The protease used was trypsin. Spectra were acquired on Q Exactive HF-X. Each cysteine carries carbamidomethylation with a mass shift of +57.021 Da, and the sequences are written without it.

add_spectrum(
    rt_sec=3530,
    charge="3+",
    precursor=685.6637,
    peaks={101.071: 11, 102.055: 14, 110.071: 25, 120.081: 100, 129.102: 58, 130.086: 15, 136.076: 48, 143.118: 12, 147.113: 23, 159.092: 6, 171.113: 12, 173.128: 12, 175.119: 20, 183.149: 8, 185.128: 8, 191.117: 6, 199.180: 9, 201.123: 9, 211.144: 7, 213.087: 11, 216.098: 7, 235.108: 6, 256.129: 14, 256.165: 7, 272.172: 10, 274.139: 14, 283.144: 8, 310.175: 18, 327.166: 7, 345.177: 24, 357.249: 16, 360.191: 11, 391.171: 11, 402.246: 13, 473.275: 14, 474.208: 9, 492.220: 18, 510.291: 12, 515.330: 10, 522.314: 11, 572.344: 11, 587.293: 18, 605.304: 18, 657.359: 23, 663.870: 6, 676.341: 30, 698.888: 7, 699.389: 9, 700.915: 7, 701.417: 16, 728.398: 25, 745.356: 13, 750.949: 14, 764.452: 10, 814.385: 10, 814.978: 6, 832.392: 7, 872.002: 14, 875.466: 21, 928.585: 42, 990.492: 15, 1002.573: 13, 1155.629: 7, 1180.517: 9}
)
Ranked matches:
1) VD[-18.0106]GHTLASSNTDFAFSLYK [0.70]
2) VDGHT[-18.0106]LASSNTDFAFSLYK [0.15]
3) anything else [0.15]
Localization is not certain.
Annotated peaks (top candidate): 120.081: imm F | 129.102: y1-18 | 136.076: imm Y | 676.341: b7 | 110.071: imm H | 728.398: y6 | 147.113: y1 | 657.359: y5 | 875.466: y7 | 605.304: b6 | 492.220: b5 | 310.175: y2 | 587.293: b6-18 | 990.492: y8 | 130.086: y1-17 | 745.356: b8-18 | 173.128: int(SL-28) | 510.291: y4 | 391.171: b4 | 1180.517: b12 | 201.123: int(SL) | 474.208: b5-18 | 185.128: int(LA) | 832.392: b9-18 | 216.098: int(NT) | 235.108: int(FS)